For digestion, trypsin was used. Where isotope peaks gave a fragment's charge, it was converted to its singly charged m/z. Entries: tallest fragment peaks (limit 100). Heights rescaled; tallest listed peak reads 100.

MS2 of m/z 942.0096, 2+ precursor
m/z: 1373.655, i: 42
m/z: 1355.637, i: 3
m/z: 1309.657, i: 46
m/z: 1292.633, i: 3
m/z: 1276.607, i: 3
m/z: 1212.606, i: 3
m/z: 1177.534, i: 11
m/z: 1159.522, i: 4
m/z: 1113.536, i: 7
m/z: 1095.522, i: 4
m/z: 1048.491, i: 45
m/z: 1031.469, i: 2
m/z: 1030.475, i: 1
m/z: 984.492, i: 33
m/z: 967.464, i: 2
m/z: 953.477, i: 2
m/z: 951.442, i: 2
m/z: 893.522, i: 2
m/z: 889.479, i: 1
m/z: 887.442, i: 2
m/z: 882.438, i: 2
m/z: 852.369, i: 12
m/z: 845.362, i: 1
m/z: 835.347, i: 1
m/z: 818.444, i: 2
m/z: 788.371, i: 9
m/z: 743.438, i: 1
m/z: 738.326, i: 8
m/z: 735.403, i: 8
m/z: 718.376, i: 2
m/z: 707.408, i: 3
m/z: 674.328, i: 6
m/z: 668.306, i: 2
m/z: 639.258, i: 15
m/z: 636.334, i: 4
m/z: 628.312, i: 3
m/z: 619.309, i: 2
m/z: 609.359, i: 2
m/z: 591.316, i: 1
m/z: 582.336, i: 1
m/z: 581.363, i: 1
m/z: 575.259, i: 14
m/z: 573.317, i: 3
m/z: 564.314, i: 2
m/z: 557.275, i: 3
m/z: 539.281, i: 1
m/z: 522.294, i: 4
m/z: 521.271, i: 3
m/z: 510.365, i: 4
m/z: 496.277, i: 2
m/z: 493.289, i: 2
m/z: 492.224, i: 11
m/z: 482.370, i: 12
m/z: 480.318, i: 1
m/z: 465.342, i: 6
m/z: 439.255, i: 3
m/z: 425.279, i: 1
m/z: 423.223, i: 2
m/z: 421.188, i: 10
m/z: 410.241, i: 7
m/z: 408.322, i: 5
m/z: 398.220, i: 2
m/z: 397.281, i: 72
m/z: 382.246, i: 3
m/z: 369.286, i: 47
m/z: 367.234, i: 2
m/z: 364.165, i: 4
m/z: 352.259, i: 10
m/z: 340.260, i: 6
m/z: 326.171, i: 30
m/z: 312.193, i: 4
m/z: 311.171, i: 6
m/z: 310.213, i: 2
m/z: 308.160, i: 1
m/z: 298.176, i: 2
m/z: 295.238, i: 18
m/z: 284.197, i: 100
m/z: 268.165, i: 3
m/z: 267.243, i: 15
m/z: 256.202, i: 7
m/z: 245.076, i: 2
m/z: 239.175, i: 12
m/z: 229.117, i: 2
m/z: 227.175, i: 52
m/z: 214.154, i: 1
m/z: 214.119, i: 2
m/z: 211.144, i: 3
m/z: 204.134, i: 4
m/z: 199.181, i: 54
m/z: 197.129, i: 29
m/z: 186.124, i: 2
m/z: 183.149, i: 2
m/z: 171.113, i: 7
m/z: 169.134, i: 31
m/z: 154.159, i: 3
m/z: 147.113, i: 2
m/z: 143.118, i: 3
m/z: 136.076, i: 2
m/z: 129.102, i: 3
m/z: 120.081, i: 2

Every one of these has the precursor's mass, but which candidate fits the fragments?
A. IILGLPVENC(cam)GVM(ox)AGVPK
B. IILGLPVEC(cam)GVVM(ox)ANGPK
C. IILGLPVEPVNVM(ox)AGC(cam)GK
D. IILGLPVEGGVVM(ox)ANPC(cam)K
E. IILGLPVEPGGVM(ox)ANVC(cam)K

Best fit: C

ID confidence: firm
Peak annotations: 284.197 int. ILG, 397.281 b4, 199.181 a2, 227.175 b2, 369.286 a4, 1309.657 y13-CH4SO, 1048.491 y10, 1373.655 y13, 984.492 y10-CH4SO, 326.171 int. PVE, 639.258 y6, 575.259 y6-CH4SO, 482.370 a5, 852.369 y8, 492.224 y5, 1177.534 y11, 421.188 y4, 788.371 y8-CH4SO, 738.326 y7, 410.241 int. PVNV, 1113.536 y11-CH4SO, 674.328 y7-CH4SO, 340.260 b3, 311.171 int. PVN, 510.365 b5, 364.165 y3, 204.134 y2, 1159.522 y11-H2O, 636.334 int. PVEPVN, 522.294 int. PVEPV, 439.255 int. LPVE, 557.275 int. PVNVM(ox), 1355.637 y13-H2O, 268.165 int. GLP, 628.312 int. PVNVM(ox)A, 1276.607 y12, 1212.606 y12-CH4SO, 129.102 y1-H2O, 367.234 int. GLPV, 951.442 y9, 147.113 y1, 310.213 int. LPV, 1031.469 y10-NH3, 186.124 y2-H2O, 887.442 y9-CH4SO, 423.223 int. PVEP, 308.160 int. PVE-H2O, 835.347 y8-NH3